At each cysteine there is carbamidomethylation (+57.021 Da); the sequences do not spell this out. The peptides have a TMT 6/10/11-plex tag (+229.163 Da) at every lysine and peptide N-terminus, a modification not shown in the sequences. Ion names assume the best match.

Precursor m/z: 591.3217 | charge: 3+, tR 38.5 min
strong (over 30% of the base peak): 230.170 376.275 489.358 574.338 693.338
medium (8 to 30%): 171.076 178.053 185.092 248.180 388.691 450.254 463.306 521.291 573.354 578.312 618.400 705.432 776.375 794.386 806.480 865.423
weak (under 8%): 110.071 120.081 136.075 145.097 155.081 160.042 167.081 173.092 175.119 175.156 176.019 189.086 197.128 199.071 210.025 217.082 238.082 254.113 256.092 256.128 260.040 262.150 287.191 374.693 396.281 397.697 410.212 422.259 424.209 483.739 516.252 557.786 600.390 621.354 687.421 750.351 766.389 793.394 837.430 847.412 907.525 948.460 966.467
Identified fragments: y1 at 376.275 | y2 at 489.358 | y3 at 618.400 | y4 at 705.432 | y5 at 806.480 | y6 at 907.525 | b1 at 287.191 | b2 at 450.254 | b3 at 521.291 | b4 at 578.312 | b5 at 693.338 | b6 at 794.386 | b7 at 865.423 | b8 at 966.467 | y3-H2O at 600.390 | y4-H2O at 687.421 | b6-H2O at 776.375 | b7-H2O at 847.412 | b8-H2O at 948.460 | a2 at 422.259 | a6 at 766.389 | a7 at 837.430 | internal-TA-CO at 145.097 | internal-TA-H2O at 155.081 | internal-TS-H2O at 171.076 | internal-TA at 173.092 | internal-TS at 189.086 | internal-DT-H2O at 199.071 | internal-DT at 217.082 | Y immonium at 136.075 | whole tag at 230.170
Peptide matches:
#1 GYAGDTATTSEIK (confident, 99%)
Elemental formula: C71[13C]8H128N16[15N]2O27
Backbone bonds with an ion: 12 of 12
Precursor neutral mass: 1770.943 Da
Order not shown by the fragments: none

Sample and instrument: The peptides result from digestion with trypsin.